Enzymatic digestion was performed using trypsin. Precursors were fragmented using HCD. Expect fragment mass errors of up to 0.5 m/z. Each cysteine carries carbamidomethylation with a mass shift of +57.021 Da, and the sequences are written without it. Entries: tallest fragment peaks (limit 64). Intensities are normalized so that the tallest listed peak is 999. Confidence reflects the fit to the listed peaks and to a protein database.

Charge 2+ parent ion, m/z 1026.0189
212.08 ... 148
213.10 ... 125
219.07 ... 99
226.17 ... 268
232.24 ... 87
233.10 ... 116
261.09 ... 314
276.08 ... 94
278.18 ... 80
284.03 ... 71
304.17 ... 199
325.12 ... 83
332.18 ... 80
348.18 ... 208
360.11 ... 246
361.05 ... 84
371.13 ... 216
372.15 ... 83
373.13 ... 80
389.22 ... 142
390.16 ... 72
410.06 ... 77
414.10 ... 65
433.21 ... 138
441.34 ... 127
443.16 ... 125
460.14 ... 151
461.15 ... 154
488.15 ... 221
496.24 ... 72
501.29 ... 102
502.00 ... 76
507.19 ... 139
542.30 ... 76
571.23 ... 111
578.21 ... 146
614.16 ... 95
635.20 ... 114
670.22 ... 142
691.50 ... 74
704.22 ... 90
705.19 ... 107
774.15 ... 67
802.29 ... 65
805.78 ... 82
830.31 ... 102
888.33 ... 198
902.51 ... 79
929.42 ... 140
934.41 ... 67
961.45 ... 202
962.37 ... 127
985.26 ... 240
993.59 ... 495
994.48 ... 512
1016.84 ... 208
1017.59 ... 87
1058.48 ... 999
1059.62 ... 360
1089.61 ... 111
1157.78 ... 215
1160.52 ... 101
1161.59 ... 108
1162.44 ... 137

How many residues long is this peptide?
Peptide length = 18 residues.

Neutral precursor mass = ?
The m/z less the proton mass (1.00728), all multiplied by 2, is 2050.023 Da.

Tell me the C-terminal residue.
Arginine, R.

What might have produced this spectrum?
{"KPYVM[Oxidation]VCVPSGITAVEER": "almost certain, 99%"}

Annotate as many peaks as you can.
304.17 = y2, 433.21 = y3, 704.22 = y6, 961.45 = y9, 1058.48 = y10, 226.17 = b2, 389.22 = b3, 488.15 = b4, 635.20 = b5, 993.59 = b8, 371.13 = b3-H2O, 1160.52 = b10-NH3, 962.37 = y9 iso1, 1059.62 = y10 iso1

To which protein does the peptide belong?
Cell shape-determining protein MreB (mreB, Q01465), residues 100 to 117.

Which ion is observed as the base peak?
The ion y10 accounts for m/z 1058.48: the last 10 residues (PSGITAVEER), charge 1+.

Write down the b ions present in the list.
b2, b3, b4, b5 and b8.